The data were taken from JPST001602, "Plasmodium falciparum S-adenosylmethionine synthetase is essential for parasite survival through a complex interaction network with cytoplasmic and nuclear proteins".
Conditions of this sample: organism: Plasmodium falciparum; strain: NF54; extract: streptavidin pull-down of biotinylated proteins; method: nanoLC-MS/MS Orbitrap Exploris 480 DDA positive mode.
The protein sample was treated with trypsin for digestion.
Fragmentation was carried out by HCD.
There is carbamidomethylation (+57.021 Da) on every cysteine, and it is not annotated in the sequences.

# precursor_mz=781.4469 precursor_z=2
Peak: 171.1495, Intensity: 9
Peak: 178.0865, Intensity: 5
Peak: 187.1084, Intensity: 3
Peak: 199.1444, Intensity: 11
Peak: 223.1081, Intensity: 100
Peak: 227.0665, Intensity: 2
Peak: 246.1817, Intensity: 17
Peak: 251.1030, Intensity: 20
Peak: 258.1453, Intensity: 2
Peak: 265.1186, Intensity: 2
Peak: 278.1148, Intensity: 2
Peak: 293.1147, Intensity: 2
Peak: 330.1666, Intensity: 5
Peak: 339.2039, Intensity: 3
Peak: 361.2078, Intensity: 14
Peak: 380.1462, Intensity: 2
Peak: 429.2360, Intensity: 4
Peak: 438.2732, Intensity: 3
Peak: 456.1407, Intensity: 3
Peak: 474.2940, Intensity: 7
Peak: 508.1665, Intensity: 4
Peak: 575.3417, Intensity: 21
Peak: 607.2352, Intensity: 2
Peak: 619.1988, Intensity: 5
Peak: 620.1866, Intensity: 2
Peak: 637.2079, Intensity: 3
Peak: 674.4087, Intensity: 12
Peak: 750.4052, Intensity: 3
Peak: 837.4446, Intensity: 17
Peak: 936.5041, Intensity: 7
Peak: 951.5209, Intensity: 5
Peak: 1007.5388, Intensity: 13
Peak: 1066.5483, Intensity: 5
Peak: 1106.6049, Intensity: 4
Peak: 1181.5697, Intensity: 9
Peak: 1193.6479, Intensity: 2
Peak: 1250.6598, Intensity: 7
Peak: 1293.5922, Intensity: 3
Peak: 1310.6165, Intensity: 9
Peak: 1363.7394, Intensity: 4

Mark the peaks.
750.4052 (y8) | 837.4446 (y9 +S) | 936.5041 (y10 +V) | 1007.5388 (y11 +A) | 1106.6049 (y12 +V) | 1193.6479 (y13 +S) | 1250.6598 (y14 +G) | 1363.7394 (y15 +L) | 199.1444 (b2 +VV) | 438.2732 (b5-H2O) | 171.1495 (a2) | 258.1453 (int LGS)

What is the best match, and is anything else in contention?
#1 VVLGSVAVSSSGGTITK 0.99
Likely co-fragmented peptide: SYEDDNYVTIDVK (2+), giving 246.1817 (y2) | 251.1030 (b2) | 361.2078 (y3) | 380.1462 (b3) | 474.2940 (y4) | 575.3417 (y5) | 674.4087 (y6) | 951.5209 (y8) | 1066.5483 (y9) | 1181.5697 (y10) | 1310.6165 (y11)